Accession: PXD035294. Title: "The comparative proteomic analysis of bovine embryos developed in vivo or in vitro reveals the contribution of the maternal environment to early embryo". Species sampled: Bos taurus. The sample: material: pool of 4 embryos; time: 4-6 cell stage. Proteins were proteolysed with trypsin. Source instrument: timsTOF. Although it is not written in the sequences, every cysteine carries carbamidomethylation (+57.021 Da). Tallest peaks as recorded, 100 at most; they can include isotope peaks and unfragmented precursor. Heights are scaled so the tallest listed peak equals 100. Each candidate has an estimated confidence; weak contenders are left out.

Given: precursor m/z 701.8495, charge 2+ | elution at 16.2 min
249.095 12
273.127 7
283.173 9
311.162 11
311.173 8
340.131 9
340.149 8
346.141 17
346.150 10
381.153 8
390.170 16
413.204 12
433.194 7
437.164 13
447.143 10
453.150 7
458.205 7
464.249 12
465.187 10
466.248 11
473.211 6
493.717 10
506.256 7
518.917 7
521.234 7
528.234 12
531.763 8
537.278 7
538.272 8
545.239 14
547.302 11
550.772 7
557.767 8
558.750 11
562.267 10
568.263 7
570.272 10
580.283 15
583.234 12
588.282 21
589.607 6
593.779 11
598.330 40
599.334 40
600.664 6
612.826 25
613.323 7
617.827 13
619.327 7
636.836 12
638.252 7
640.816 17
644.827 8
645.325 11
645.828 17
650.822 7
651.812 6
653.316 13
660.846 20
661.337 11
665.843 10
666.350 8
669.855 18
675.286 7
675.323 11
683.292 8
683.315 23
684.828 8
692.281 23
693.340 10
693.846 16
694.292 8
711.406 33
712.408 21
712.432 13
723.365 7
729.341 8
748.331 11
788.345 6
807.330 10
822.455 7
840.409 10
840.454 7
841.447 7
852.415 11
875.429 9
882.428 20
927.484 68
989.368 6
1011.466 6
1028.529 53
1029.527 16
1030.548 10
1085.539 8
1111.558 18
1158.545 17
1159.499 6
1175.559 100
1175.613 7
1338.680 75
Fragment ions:
* 598.330 = y5
* 711.406 = y6 +I
* 840.454 = y7 +E
* 927.484 = y8 +S
* 464.249 = y8²⁺
* 1028.529 = y9 +T
* 1175.559 = y10 +M(ox)
* 588.282 = y10²⁺
* 644.827 = y11²⁺ +L
* 692.281 = b6
* 822.455 = y7-H2O
* 506.256 = y9-NH3²⁺
* 1111.558 = y10-CH4SO
* 1158.545 = y10-NH3
* 612.826 = y11-CH4SO²⁺
* 458.205 = b4-H2O
* 545.239 = b5-H2O
* 788.345 = b7-NH3
* 570.272 = b10-H2O²⁺
* 693.340 = prec-NH3²⁺
* 613.323 = y11-CH4SO²⁺+i
* 645.325 = y11²⁺+i
* 645.828 = y11²⁺+2i
* 693.846 = prec-NH3²⁺+i
* 712.408 = y6+i
* 1029.527 = y9+i
Possible peptides: {"NLM(ox)TSEIHNTVK": "99%"}
Molecular formula: C58H99N17O21S; Bonds covered: 7 of 11; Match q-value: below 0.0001; Measured neutral mass: 1401.684 Da